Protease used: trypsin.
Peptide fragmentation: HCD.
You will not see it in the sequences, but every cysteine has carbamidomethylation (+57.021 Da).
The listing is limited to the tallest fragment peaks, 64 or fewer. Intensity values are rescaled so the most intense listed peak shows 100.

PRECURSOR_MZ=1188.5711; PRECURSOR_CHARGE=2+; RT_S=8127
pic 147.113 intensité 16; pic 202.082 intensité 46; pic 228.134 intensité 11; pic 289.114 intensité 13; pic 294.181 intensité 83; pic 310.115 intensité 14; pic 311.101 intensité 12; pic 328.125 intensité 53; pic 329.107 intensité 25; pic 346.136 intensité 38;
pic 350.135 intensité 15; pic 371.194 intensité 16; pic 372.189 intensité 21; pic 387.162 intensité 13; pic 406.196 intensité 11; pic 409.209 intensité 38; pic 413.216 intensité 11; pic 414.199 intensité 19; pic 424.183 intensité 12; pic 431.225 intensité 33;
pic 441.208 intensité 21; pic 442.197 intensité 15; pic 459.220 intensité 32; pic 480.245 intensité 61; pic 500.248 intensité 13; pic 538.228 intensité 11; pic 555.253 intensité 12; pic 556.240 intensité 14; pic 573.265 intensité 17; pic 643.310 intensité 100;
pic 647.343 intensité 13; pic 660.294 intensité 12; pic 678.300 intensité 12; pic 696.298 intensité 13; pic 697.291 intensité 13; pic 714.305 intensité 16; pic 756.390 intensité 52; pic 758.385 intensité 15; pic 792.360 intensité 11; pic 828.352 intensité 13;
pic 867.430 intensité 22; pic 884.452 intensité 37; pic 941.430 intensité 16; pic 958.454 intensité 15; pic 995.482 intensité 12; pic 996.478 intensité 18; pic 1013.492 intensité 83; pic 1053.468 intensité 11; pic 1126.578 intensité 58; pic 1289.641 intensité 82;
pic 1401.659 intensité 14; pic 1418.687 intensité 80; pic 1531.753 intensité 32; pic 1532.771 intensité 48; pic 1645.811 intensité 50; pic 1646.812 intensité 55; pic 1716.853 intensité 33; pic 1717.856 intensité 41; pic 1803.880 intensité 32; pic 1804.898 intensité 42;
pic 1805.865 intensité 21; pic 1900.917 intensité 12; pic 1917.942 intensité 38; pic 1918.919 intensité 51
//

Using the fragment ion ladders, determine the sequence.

The precursor ion (m/z 1188.5711, charge 2+) has a neutral mass of 2375.128 Da.

Reading the y ions from the C-terminus, with water plus a proton (19.018) as the start:
y1 147.113: +128.095 = K
y2 294.181: +147.068 = F
y3 409.209: +115.028 = D
y4 480.245: +71.036 = A
y5 643.310: +163.065 = Y
y6 756.390: +113.080 = L/I
y7 884.452: +128.062 = Q
y8 1013.492: +129.040 = E
y9 1126.578: +113.086 = L/I
y10 1289.641: +163.063 = Y
y11 1418.687: +129.046 = E
y13 1645.811: +227.124 = a gap consistent with A + R, or L/I + N, or Q + V
y14 1716.853: +71.042 = A
y15 1803.880: +87.027 = S
From: last y ion; to: whole peptide (MH+); difference: 572.25 = a gap of unknown composition

Here is the b series, read from the N-terminus and starting from a proton (1.007):
b2 202.082: +201.075 = a gap consistent with N + S
b3 289.114: +87.032 = S
b4 346.136: +57.022 = G
b5 459.220: +113.084 = L/I
b6 573.265: +114.045 = N
b7 660.294: +87.029 = S
b 958.454: +298.160 = a gap of unknown composition

Reading, N- to C-terminus: (201.075 Da)SGLNSA(227.124 Da)EYLEQLYADFK (unresolved stretches are given as masses). Leu and Ile weigh the same, so both are written L.

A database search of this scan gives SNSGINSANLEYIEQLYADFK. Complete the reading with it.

- SN: calculated 201.075, observed 201.075
- NL: calculated 227.127, observed 227.124
Its calculated mass is 2375.128 Da, and the precursor gives 2375.128.

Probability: 0.99
Assignments: 147.113 (y1), 202.082 (b2), 228.134 (int. IN), 289.114 (b3), 294.181 (y2), 328.125 (b4-18), 329.107 (b4-17), 346.136 (b4), 350.135 (int. YAD), 371.194 (int. IEQ), 372.189 (int. NSGI), 387.162 (int. NSAN), 406.196 (int. LEY), 409.209 (y3), 431.225 (a5), 441.208 (b5-18), 442.197 (b5-17), 459.220 (b5), 480.245 (y4), 555.253 (b6-18), 556.240 (b6-17), 573.265 (b6), 643.310 (y5), 660.294 (b7), 714.305 (b8-17), 756.390 (y6), 828.352 (b9-17), 867.430 (y7-17), 884.452 (y7), 941.430 (b10-17), 958.454 (b10), 995.482 (y8-18), 1013.492 (y8), 1126.578 (y9), 1289.641 (y10), 1401.659 (y11-17), 1418.687 (y11), 1645.811 (y13), 1646.812 (y13 isotope), 1716.853 (y14), 1717.856 (y14 isotope), 1803.880 (y15), 1804.898 (y15 isotope)